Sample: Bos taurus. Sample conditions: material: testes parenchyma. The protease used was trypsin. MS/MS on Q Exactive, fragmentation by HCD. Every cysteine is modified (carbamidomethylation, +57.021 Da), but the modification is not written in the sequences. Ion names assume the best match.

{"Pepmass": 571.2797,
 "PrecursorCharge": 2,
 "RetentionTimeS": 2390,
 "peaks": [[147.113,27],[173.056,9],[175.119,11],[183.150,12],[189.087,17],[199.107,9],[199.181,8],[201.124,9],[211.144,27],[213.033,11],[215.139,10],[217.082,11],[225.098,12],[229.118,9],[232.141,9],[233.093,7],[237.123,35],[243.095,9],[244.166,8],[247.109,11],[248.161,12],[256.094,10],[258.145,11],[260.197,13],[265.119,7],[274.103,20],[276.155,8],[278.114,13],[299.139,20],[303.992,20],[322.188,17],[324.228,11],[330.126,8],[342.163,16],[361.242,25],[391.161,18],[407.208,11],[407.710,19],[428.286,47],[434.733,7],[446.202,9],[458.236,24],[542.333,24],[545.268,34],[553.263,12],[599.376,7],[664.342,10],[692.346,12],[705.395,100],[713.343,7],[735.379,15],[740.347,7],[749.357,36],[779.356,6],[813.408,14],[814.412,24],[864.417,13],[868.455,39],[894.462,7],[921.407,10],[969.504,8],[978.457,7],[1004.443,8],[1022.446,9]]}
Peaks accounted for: 147.113 y1, 173.056 b2, 256.094 b3-18, 260.197 y2, 274.103 b3, 428.286 y4, 434.733 y7^2, 446.202 int. YNPA, 542.333 y5, 705.395 y6, 868.455 y7, 969.504 y8
Suggested sequence: GDTYYNPALK [secure, 99%]
Modified residues: none
Formula: C52H76N12O17
Calculated mass: 1140.5451 Da
Intensity explained: 31%
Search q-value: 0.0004
From protein: Ig-like domain-containing protein (A0A3Q1M667)
Position in protein: 74-83
Measured neutral mass: 1140.545 Da
Residues whose order the peaks leave open: G1-D2, P7-A8